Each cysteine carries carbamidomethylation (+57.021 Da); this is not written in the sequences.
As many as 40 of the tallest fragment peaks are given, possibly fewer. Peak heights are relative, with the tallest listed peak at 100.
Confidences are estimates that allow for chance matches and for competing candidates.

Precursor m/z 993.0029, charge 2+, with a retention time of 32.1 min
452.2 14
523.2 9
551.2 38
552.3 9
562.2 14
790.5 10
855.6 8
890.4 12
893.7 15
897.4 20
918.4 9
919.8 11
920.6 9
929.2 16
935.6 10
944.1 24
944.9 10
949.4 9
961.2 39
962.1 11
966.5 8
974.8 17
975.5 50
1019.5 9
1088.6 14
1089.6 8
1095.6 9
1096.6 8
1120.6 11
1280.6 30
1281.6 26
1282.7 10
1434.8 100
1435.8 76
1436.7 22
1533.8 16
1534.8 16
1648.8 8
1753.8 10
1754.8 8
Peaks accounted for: 897.4 (y7+), 1095.6 (y9+ +VV), 1434.8 (y12+ +PEI), 1533.8 (y13+ +V), 1648.8 (y14+ +D), 893.7 (y15++ +H), 929.2 (y16++ +A), 452.2 (b5+), 551.2 (b6+ +V), 890.4 (b9+ +PEI), 1088.6 (b11+ +VV), 855.6 (b16++), 523.2 (a6+), 552.3 (b6+ M+1), 1089.6 (b11+ M+1), 1096.6 (y9+ M+1), 1435.8 (y12+ M+1), 1534.8 (y13+ M+1)
Best candidate: AGAHDVPEIVVSYKNEEK (prob. 0.99)
Modified residues: none; Calculated mass: 1983.9902 Da; Mass error: +0.5 ppm; Bond coverage: 8 of 17; Neutral mass: 1983.991 Da; Residues whose order the peaks leave open: A1-G2, P7-I9, S12-E16, E17-K18

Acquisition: Material from Chlamydomonas reinhardtii was analysed. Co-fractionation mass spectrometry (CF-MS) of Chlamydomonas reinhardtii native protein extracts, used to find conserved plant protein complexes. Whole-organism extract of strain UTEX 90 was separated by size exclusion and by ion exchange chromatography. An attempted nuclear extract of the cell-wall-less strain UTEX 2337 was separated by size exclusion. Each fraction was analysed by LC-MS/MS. Sample conditions: run type: fraction series; material: whole cells; fraction: 50. Protein digestion was performed with trypsin. Fragmentation: CID. The fragment scans are low resolution (about ±0.5 m/z).